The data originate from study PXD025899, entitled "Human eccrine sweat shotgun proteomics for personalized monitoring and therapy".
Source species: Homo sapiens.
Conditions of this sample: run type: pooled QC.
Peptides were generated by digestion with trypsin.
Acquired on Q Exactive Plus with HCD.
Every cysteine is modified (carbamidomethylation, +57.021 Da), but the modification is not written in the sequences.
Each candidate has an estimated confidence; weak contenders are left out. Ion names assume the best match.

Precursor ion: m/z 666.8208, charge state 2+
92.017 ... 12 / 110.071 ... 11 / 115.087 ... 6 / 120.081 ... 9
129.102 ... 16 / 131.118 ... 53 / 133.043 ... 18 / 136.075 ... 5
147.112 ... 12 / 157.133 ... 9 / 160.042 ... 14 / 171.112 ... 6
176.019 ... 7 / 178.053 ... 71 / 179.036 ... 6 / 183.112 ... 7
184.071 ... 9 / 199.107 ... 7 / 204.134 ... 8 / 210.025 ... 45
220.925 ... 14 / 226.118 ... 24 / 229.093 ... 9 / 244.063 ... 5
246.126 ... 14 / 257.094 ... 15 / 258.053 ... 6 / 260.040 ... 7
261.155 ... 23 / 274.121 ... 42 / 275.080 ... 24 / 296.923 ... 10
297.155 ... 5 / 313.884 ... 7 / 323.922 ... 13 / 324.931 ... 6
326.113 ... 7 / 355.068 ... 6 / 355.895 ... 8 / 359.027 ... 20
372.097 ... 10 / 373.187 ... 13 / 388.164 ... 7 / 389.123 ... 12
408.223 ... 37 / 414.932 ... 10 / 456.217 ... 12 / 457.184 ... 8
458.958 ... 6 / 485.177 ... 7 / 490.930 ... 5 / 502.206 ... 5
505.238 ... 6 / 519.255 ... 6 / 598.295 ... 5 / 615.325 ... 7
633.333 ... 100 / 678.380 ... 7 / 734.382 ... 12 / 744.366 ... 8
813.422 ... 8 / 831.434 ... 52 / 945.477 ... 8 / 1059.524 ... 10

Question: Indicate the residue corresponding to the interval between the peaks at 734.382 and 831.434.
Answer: That is a gap of 97.052, so it matches proline (P) (residue mass 97.053).

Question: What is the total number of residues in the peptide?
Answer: The peptide has 12 residues.

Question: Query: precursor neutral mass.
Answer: 1331.627 Da, where the mass equals 2 times (m/z − 1.00728).

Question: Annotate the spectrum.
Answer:
y1 147.112
y2 204.134
y3 261.155
y4 408.223
y6 633.333
y7 734.382
y8 831.434
y9 945.477
y10 1059.524
b2 274.121
b3 388.164
b4 502.206
y1-H2O 129.102
y5-NH3 519.255
y8-H2O 813.422
b4-NH3 485.177
a2 246.126
int. PQF 373.187
int. CNN 389.123
immonium F 120.081
immonium C(cam) 133.043

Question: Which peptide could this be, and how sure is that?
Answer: LCNNPTPQFGGK, confident, 99%

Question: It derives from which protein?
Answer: Thrombospondin-1 (THBS1, P07996), residues 518 to 529.

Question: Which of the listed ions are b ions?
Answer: b2, b3 and b4.

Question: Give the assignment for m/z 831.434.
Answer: That peak, m/z 831.434, is y8: the last 8 residues (PTPQFGGK), charge 1+.